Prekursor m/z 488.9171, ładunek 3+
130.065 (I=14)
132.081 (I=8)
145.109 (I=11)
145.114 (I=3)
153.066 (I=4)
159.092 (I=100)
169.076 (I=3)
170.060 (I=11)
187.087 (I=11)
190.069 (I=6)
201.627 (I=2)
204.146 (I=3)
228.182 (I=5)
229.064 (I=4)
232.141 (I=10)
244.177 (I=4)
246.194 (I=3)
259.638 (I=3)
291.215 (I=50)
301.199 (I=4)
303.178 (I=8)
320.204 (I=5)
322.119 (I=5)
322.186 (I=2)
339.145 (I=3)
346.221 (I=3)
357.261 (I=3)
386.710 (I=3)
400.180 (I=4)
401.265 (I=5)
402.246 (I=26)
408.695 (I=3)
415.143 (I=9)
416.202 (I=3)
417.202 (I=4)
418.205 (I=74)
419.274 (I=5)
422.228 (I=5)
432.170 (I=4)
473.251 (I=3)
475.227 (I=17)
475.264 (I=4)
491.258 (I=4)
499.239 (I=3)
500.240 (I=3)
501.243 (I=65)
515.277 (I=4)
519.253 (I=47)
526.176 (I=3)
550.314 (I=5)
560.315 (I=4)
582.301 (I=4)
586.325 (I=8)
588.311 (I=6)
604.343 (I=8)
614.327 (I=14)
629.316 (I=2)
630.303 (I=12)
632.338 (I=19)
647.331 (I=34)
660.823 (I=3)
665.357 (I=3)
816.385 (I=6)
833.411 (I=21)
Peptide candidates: {"[+144.1021]-SADTLWN[-17.0265]MQK[+144.1021]": "moderate, 75%", "something else": "very low, 25%"}
Measured neutral mass: 1463.729 Da
Annotation: 145.11 [cleaved tag], 159.09 [imm W], 201.63 [y2-NH3++], 204.15 [a1], 229.06 [int. N[-17.0265]M], 232.14 [b1], 291.22 [y1], 303.18 [b2], 401.27 [y2-H2O], 402.25 [y2-NH3], 408.70 [y5-NH3++], 415.14 [int. WN[-17.0265]M], 418.21 [b3], 419.27 [y2], 491.26 [a4], 501.24 [b4-H2O], 519.25 [b4], 550.31 [y3], 604.34 [a5], 614.33 [b5-H2O], 629.32 [y4-H2O], 630.30 [y4-NH3], 632.34 [b5], 647.33 [y4], 816.39 [y5-NH3], 833.41 [y5]

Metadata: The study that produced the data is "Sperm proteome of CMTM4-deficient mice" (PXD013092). Sampled organism(s): Mus musculus. Recorded for this sample: material: sperm; itraq mix: Cmtm4 knockout and wild type. Digestion was done with trypsin. Instrument: Q Exactive.